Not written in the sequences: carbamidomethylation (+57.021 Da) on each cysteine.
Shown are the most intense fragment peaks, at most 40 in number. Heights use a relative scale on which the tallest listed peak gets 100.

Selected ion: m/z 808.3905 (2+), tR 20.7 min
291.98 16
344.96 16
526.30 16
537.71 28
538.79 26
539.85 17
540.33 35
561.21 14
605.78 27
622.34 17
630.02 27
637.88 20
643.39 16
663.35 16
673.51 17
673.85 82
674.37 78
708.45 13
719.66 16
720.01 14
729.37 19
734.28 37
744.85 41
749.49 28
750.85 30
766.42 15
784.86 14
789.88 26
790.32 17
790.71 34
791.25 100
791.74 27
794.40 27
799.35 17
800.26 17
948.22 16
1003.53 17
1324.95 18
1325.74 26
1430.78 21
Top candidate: GGAGENKETENPSGIR
Match probability: 0.90
Calculated monoisotopic mass: 1614.7598 Da | Explained intensity: 5% | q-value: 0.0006 | Protein: Plant UBX domain-containing protein 5 (PUX5, Q7Y175) | Protein positions: 109-124 | Protein's organism: Arabidopsis thaliana | Precursor neutral mass: 1614.766 Da | Residues whose order the peaks leave open: G1-A3, G4-E10, N11-R16
Explained peaks: 643.39: y6; 799.35: precursor-H2O++; 1430.78: y13

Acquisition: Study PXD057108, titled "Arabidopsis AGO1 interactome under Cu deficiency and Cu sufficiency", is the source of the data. The sample is from Arabidopsis thaliana. Conditions of this sample: strain: Col-0; material: seedlings; time: 12 days growth; extract: Strep-Tactin affinity purification of TST-AGO1 complexes. Proteins were cut into peptides with trypsin. Tandem mass spectra were obtained on Orbitrap Fusion by means of CID fragmentation. Expect fragment mass errors of up to 0.5 m/z.